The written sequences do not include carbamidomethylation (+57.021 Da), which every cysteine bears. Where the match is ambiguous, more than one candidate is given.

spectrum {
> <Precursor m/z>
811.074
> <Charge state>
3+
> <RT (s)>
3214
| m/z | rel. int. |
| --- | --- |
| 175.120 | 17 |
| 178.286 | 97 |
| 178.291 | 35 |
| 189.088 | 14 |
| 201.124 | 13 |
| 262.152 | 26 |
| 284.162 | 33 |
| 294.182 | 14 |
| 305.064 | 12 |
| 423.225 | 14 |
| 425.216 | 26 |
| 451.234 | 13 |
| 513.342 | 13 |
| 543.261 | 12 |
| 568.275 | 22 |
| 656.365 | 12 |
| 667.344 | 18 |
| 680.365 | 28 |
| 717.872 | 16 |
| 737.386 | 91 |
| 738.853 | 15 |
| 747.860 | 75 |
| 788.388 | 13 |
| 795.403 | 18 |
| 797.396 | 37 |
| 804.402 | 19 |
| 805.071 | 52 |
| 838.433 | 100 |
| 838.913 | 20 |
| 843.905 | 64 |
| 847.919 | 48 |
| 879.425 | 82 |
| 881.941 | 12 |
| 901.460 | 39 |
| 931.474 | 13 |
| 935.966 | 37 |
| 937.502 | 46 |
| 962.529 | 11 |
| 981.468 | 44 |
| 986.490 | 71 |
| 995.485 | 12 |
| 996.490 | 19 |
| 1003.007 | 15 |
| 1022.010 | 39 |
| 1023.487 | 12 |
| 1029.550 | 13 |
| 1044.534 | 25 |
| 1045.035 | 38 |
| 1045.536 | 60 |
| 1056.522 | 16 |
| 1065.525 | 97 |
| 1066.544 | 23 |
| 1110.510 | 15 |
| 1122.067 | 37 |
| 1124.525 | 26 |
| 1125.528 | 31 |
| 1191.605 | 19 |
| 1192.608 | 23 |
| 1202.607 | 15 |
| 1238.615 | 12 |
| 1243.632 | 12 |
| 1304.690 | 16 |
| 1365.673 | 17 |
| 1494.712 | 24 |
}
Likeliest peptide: STLSATLAGREDYEVTGGTVEFK
Match confidence: almost certain, 99%
Molecular formula: C105H167N27O39; Calculated monoisotopic mass: 2430.1914 Da; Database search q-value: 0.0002; Source protein: Probable ATP-dependent transporter SufC (sufC, P77499); Protein's organism: Escherichia coli; Neutral mass: 2430.200 Da; Order not fixed by the main ion series: S1-T2, G9-D12, G18-V20, F22-K23
Matched peaks:
838.433 → y8
1065.525 → y20 2+
737.386 → y7
879.425 → y16 2+
747.860 → b14 2+
986.490 → y18 2+
843.905 → y15 2+
805.071 → p-H2O 3+
847.919 → b16 2+
937.502 → y9
1022.010 → y19 2+
1122.067 → y21 2+
935.966 → y17 2+
797.396 → b15 2+
284.162 → b3-H2O
680.365 → y6
1494.712 → b14
1066.544 → y10
838.913 → b16-H2O 2+
996.490 → b20-NH3 2+
1365.673 → b13
1056.522 → y20-H2O 2+
1202.607 → b12
738.853 → b14-H2O 2+
294.182 → y2
189.088 → b2
423.225 → y3
788.388 → b15-H2O 2+
201.124 → int(LS)
656.365 → b7-H2O

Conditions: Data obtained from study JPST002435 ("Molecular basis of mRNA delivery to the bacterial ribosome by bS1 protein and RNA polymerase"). This sample is of Escherichia coli origin. Sample conditions: fraction: peptide SEC fraction 8. Protein digestion was performed with trypsin. For these measurements the instrument was Orbitrap Fusion Lumos and fragmentation was done by HCD.